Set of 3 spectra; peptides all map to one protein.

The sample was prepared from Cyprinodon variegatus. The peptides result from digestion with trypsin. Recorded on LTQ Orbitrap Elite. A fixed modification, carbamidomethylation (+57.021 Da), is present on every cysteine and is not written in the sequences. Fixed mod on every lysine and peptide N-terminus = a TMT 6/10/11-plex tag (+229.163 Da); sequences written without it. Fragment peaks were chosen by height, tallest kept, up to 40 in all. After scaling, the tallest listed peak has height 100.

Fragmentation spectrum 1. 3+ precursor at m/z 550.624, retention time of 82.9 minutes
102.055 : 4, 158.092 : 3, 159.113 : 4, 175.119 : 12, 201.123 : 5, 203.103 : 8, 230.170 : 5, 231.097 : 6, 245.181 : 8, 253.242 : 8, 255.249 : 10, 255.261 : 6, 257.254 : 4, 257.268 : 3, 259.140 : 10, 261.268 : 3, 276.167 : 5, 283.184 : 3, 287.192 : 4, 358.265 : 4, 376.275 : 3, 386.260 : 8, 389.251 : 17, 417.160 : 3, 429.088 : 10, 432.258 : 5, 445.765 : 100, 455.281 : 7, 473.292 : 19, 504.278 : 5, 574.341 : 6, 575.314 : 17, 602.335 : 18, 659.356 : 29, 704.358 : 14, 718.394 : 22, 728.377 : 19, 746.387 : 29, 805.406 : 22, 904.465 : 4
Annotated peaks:
  175.119 y1+
  276.167 y2+
  389.251 y3+
  504.278 y4+
  575.314 y5+
  704.358 y6+
  805.406 y7+
  904.465 y8+
  287.192 b1+
  386.260 b2+
  473.292 b3+
  602.335 b4+
  659.356 b5+
  746.387 b6+
  158.092 y1-NH3+
  259.140 y2-NH3+
  455.281 b3-H2O+
  728.377 b6-H2O+
  358.265 a2+
  574.341 a4+
  718.394 a6+
  201.123 internal VT
  203.103 internal TE-CO
  231.097 internal TE
  417.160 internal TEAD
  102.055 immonium E
  230.170 cleaved tag
Candidate sequences: {"GVSEGSVTEADITR": "confident, 99%"}

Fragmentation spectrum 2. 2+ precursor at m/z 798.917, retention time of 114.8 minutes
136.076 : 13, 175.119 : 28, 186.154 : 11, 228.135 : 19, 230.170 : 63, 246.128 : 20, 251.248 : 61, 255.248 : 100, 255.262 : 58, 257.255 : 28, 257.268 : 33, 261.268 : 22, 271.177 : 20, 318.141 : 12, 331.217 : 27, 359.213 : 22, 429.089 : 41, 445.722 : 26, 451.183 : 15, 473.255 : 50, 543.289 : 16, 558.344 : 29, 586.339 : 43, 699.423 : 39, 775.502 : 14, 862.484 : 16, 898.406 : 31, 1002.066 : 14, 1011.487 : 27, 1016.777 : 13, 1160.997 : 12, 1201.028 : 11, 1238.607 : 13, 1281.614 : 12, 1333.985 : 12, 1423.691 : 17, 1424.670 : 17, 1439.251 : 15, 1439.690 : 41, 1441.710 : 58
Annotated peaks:
  175.119 y1+
  898.406 y7+
  1011.487 y8+
  1238.607 y10+
  359.213 b1+
  473.255 b2+
  586.339 b3+
  699.423 b4+
  862.484 b5+
  271.177 y2-NH3+
  331.217 a1+
  558.344 a3+
  451.183 internal YSAE
  136.076 immonium Y
  230.170 cleaved tag
Candidate sequences: {"ENIIYSAECLR": "confident, 99%"}

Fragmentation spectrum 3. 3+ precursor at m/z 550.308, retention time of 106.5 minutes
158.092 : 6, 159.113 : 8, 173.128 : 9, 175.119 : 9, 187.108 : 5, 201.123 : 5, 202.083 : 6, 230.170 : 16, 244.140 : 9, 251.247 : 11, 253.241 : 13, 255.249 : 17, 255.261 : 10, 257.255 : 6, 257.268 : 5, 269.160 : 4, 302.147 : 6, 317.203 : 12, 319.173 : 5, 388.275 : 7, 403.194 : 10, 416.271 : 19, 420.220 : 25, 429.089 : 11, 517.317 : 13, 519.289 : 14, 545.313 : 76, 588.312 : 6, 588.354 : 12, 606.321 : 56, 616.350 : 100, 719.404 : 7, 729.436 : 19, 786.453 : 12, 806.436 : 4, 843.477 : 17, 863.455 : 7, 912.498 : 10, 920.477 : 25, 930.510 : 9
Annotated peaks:
  175.119 y1+
  319.173 y3+
  420.220 y4+
  519.289 y5+
  606.321 y6+
  719.404 y7+
  806.436 y8+
  863.455 y9+
  920.477 y10+
  317.203 b1+
  416.271 b2+
  545.313 b3+
  616.350 b4+
  729.436 b5+
  786.453 b6+
  843.477 b7+
  930.510 b8+
  158.092 y1-NH3+
  244.140 y2-H2O+
  302.147 y3-NH3+
  403.194 y4-NH3+
  588.312 y6-H2O+
  912.498 b8-H2O+
  388.275 a2+
  517.317 a3+
  588.354 a4+
  159.113 internal SV-CO
  173.128 internal SL-CO
  187.108 internal SV
  201.123 internal SL
  202.083 internal GGS
  230.170 cleaved tag
Candidate sequences: {"SVEALGGSLSVTGSR": "confident, 99%"}

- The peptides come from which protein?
  Ubiquinol-cytochrome c reductase core protein 2a (A0A3Q2G269).

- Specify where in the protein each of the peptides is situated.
  SVEALGGSLSVTGSR (108-122), ENIIYSAECLR (123-133), GVSEGSVTEADITR (366-379).

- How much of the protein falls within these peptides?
  40 of 459 residues, which is 9%.